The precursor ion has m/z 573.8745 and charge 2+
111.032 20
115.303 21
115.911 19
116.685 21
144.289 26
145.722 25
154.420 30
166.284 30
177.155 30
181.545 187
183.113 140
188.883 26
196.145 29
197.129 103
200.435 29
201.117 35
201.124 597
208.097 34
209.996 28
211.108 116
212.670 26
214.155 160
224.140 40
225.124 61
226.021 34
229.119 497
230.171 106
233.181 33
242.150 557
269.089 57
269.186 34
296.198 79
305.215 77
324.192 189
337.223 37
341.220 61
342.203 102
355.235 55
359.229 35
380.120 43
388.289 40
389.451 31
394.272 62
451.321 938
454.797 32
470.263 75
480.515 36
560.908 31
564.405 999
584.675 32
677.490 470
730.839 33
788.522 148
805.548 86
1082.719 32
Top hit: EVLQLLK[+304.2071] [long shot, 25%]; EVLQILK[+304.2071] [long shot, 25%]; EVIQILK[+304.2071] [long shot, 25%]; EVIQLIK[+304.2071] [long shot, 25%]
I/L variants: identical fragment masses.
Identified fragments under the best match: 451.321 y1 +K[+304.2071]; 564.405 y2 +L; 677.490 y3 +L; 805.548 y4 +Q; 229.119 b2 +EV; 342.203 b3 +L; 470.263 b4 +Q; 788.522 y4-NH3; 211.108 b2-H2O; 324.192 b3-H2O; 201.124 a2; 214.155 int(LQ-CO); 242.150 int(LQ); 341.220 int(VLQ); 355.235 int(LQL); 305.215 intact tag

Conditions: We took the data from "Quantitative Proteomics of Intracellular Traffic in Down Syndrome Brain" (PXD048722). In terms of species, the sample is from Mus musculus. Conditions of this sample: strain: Ts65Dn x B6C3F1 offspring; material: cerebral cortex synaptic fraction; extract: Triton-insoluble synaptic fraction. The proteins were cleaved with trypsin. The instrument was Orbitrap Fusion.